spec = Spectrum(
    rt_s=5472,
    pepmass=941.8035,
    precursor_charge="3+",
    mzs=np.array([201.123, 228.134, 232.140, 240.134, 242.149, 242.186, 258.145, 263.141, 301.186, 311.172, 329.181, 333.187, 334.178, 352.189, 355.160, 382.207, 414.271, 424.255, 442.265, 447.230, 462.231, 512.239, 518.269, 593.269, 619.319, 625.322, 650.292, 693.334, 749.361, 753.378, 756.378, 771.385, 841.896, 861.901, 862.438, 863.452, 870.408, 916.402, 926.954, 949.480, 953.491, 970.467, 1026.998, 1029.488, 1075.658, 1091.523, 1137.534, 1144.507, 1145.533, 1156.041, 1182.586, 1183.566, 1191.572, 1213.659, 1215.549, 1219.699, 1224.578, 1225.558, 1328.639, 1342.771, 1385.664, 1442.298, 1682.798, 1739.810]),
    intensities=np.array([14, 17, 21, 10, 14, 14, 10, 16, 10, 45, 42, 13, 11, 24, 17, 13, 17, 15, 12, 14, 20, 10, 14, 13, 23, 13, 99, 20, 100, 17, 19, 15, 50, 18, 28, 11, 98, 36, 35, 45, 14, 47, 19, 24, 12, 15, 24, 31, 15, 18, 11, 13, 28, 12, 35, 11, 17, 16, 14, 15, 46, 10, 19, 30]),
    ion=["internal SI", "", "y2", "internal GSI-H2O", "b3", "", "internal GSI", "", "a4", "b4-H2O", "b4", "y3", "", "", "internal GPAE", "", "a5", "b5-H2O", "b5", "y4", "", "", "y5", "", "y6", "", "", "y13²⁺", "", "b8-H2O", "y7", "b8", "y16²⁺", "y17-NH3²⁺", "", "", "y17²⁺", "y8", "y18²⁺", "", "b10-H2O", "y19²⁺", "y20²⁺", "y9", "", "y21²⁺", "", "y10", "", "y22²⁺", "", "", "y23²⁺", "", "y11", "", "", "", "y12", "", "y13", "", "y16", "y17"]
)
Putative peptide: LAGSIAEELSLGPAEGLADIC(+57.02)HTANTGR - 99%
Mods: carbamidomethylation on C21
Calculated mass: 2822.3869 Da
Error: +0.6 ppm
Explained intensity: 61%
Backbone bonds with an ion: 22 of 27
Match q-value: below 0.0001
Measured neutral mass: 2822.389 Da
Residues whose order the peaks leave open: L1-G3, P13-E15, G27-R28

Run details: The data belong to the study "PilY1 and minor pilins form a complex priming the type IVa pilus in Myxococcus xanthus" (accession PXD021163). The analysed material came from Myxococcus xanthus DK 1622. The study asks how PilY1 and four minor pilins contribute to type IVa pilus extension in Myxococcus xanthus. Label-free proteomics was used on whole-cell extracts of cells grown on CTT agar and on pull-downs of tagged PilY1.3 or PilW3 against tagged GFP controls, to find interaction partners within the pilus machine. Sample details: strain: DK1622 derivative. Cleaved with trypsin. Instrument for these spectra: Q Exactive.